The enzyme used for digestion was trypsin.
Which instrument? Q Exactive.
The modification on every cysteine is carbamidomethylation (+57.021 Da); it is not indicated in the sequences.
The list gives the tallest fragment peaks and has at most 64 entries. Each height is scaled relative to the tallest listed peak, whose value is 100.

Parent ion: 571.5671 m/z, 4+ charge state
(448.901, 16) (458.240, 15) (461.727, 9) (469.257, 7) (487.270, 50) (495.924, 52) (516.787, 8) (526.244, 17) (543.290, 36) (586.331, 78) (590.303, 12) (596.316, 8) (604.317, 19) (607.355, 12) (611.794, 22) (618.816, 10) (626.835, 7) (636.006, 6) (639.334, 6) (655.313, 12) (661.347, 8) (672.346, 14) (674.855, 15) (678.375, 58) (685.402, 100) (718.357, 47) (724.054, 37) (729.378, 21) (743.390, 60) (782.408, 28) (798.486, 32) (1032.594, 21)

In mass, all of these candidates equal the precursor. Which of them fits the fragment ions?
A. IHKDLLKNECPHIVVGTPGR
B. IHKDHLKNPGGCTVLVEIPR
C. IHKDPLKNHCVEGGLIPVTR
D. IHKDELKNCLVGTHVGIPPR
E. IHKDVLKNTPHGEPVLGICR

Candidate A, IHKDLLKNECPHIVVGTPGR.

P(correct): 99%
Peaks accounted for:
685.40	y7
586.33	y6
743.39	b12^2+
678.38	y18^3+
495.92	b12^3+
487.27	y5
718.36	y13^2+
724.05	y19^3+
798.49	y8
782.41	y14^2+
1032.59	y10
674.86	b11^2+
607.36	b5
661.35	y12^2+
469.26	y5-H2O